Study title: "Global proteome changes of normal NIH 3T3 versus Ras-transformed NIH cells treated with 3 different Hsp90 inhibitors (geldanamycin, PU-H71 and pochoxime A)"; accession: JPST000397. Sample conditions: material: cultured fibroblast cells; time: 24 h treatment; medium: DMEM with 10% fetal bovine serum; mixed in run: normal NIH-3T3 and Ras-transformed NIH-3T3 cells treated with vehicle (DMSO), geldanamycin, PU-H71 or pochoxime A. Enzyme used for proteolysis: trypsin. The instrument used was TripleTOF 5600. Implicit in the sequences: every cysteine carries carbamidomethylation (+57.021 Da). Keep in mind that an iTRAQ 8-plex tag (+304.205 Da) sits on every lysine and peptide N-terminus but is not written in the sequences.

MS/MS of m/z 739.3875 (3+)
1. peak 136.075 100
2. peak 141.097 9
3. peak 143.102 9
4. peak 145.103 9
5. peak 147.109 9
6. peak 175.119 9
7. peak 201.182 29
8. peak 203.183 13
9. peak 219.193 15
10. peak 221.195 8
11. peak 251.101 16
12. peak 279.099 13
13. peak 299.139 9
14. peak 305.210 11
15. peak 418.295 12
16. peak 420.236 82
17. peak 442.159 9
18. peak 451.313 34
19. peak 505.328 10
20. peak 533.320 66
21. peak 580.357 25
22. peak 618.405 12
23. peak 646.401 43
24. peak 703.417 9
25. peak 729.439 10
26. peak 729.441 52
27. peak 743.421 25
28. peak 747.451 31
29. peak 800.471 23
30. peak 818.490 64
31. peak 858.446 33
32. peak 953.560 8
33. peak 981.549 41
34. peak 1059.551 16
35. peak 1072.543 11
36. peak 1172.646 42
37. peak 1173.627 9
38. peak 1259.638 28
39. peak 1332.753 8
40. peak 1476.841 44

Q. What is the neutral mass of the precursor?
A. Taking the proton mass 1.00728 off the m/z and then multiplying by 3 gives 2215.141 Da.

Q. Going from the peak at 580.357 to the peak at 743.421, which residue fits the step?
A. The difference is 163.064, which corresponds to tyrosine (Y), residue mass 163.063.

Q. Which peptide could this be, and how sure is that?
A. DLLTAYYDVDYEK, probability 99%

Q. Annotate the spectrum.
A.
451.313  y(1)
580.357  y(2)
743.421  y(3)
858.446  y(4)
1072.543  y(6)
420.236  b(1)
533.320  b(2)
646.401  b(3)
747.451  b(4)
818.490  b(5)
981.549  b(6)
1259.638  b(8)
729.441  b(4)-H2O
800.471  b(5)-H2O
505.328  a(2)
618.405  a(3)
953.560  a(6)
442.159  YYD internal
136.075  Y immonium
305.210  tag ion

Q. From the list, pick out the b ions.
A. b1, b2, b3, b4, b5, b6 and b8.